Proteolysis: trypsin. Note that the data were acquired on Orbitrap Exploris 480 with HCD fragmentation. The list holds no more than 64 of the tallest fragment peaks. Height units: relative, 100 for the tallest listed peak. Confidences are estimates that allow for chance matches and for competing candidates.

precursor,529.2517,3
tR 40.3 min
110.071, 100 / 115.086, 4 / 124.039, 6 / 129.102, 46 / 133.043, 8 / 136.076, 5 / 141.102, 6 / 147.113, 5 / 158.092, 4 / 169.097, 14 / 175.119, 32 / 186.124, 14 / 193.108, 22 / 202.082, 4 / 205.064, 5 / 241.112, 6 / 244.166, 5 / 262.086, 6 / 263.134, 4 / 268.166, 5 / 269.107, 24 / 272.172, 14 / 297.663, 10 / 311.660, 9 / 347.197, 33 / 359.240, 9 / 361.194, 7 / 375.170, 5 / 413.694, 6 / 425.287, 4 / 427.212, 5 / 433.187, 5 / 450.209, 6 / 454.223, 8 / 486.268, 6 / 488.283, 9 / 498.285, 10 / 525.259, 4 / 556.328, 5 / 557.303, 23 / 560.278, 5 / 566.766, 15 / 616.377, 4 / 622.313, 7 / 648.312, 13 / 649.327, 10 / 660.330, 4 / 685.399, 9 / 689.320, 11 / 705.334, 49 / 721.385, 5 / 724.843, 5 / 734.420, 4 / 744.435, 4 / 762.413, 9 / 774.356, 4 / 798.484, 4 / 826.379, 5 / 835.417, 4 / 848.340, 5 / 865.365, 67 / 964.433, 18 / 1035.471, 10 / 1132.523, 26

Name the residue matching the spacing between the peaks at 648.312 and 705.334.
It works out to 57.022, which fits glycine (G) (residue mass 57.021).

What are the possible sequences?
1) HMGKPAVC(cam)GC(cam)EALR (confidence 0.99)

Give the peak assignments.
175.119 is y1; 359.240 is y3; 488.283 is y4; 648.312 is y5; 705.334 is y6; 865.365 is y7; 433.187 is y7++; 964.433 is y8; 1035.471 is y9; 1132.523 is y10; 566.766 is y10++; 724.843 is y13++; 269.107 is b2; 454.223 is b4; 622.313 is b6; 311.660 is b6++; 721.385 is b7; 361.194 is b7++; 158.092 is y1-NH3; 848.340 is y7-NH3; 241.112 is a2; 141.102 is internal PA-CO; 169.097 is internal PA; 186.124 is internal GK; 268.166 is internal PAV; 110.071 is immonium H; 133.043 is immonium C(cam)
Probably co-isolated: LRTDYIHEQQER/3 at m/z 529.93, with 486.268 is b4; 560.278 is y4; 649.327 is b5; 689.320 is y5; 762.413 is b6; 826.379 is y6